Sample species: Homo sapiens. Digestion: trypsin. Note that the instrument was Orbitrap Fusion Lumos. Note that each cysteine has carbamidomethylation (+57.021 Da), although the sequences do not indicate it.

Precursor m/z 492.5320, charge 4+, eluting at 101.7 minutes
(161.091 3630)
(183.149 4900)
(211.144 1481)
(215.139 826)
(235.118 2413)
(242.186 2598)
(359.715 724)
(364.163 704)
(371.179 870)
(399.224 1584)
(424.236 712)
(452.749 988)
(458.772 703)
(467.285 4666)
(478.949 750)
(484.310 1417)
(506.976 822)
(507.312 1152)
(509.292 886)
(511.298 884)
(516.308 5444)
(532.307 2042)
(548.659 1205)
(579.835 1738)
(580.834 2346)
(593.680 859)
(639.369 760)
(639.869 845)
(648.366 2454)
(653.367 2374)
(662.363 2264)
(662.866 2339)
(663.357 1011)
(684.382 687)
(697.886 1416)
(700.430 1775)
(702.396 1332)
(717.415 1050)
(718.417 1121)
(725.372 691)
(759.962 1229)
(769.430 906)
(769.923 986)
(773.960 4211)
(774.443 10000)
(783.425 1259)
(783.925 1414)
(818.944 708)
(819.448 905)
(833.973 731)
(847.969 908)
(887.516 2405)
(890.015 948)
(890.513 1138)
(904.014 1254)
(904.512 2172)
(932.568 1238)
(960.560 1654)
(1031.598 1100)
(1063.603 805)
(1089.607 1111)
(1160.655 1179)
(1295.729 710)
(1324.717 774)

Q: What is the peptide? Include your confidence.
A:
  LKLEPHEGLLLRFPYAA, almost certain, 99%

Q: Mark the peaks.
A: 161.091 = y2 +AA, 242.186 = b2 +LK, 484.310 = b4 +LE, 718.417 = b6 +PH, 359.715 = b6^2, 424.236 = b7^2 +E, 452.749 = b8^2 +G, 509.292 = b9^2 +L, 700.430 = b12^2 +LLR, 467.285 = b12^3, 773.960 = b13^2 +F, 516.308 = b13^3, 548.659 = b14^3 +P, 904.014 = b15^2 +Y, 364.163 = internal EPH, 904.512 = b15^2+i

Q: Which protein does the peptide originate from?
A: Amino acid transporter heavy chain SLC3A2 (SLC3A2, P08195), residues 614 to 630.

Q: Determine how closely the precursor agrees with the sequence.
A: With a calculated m/z of 492.5333, the error comes to -2.6 ppm.

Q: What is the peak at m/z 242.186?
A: The peak at m/z 242.186 is assigned to b2, which represents the first 2 residues (LK), charge 1+.

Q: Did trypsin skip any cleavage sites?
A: 2 found, after K2 and R12.